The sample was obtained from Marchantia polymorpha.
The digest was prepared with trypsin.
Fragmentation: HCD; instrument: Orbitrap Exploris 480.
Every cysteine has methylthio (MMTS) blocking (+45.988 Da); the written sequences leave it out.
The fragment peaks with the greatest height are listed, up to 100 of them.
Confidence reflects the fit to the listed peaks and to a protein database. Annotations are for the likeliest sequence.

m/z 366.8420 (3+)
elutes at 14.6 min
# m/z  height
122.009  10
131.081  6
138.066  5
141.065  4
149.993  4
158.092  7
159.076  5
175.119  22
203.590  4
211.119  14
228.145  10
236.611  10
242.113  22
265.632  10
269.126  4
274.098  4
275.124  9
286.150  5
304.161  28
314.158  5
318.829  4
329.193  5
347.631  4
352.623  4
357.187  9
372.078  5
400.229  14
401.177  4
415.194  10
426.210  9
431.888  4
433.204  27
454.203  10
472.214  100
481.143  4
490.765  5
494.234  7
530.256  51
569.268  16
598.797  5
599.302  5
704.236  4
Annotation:
b4 472.214
y4 530.256
y2 304.161
y3 433.204
y1 175.119
b5 569.268
b2-NH3 211.119
b2 228.145
b4-H2O 454.203
y4²⁺ 265.632
b4²⁺ 236.611
y3-H2O 415.194
b3 357.187
y1-NH3 158.092
y5²⁺ 314.158
a3 329.193
y2-H2O 286.150
internal-RED 401.177
ID: AREDPPEER (99%)
Mods: none; Elemental formula: C44H71N15O18; Monoisotopic mass: 1097.5102 Da; Error: -5.4 ppm; Neutral mass: 1097.504 Da; Order not fixed by the main ion series: A1-R2